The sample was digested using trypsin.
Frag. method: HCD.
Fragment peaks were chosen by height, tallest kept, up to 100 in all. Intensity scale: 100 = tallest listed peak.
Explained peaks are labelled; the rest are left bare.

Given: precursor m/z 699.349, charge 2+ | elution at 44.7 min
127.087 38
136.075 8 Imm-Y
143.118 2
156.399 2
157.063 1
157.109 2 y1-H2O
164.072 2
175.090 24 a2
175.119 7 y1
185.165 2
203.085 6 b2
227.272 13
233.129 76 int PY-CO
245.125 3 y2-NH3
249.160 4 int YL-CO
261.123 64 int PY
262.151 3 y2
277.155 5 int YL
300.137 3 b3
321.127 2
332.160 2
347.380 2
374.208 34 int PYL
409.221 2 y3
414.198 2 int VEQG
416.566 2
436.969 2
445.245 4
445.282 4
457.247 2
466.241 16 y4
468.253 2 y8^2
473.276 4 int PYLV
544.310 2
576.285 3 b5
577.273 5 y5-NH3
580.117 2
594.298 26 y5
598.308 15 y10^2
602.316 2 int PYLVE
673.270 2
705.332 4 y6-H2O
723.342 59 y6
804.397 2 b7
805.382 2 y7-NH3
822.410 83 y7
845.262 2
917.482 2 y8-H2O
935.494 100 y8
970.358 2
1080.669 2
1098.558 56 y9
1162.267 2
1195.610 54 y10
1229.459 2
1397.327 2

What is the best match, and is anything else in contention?
AMPYLVEQGFSR (prob. 99%)

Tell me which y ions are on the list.
y1, y2, y3, y4, y5, y6, y7, y8, y9 and y10.

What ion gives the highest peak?
The peak at m/z 935.494 is y8: the last 8 residues (LVEQGFSR), charge 1+.

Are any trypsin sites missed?
It has none.

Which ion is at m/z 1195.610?
Ion: y10. m/z: 1195.610. Corresponds to the last 10 residues (PYLVEQGFSR), charge 1+.